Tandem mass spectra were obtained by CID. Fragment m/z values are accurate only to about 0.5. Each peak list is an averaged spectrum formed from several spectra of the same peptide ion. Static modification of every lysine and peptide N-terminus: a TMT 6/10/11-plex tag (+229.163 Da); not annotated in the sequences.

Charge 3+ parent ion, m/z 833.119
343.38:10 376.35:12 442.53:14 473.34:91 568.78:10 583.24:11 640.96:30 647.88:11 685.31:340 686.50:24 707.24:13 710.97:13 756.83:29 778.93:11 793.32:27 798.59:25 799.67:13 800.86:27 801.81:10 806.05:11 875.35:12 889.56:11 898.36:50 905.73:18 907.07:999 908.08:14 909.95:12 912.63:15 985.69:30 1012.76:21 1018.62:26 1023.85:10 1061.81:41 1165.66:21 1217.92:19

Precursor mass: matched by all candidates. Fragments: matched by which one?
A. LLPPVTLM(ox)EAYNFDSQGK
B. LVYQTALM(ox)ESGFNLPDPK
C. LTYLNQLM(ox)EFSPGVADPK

The answer is B.

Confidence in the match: 0.99
Peak annotations: 473.34 y2 | 685.31 y4 | 798.59 y5 | 1018.62 b7 | 1165.66 b8 | 793.32 b12++ | 907.07 b14++ | 1061.81 b17++ | 686.50 y4 isotope | 799.67 y5 isotope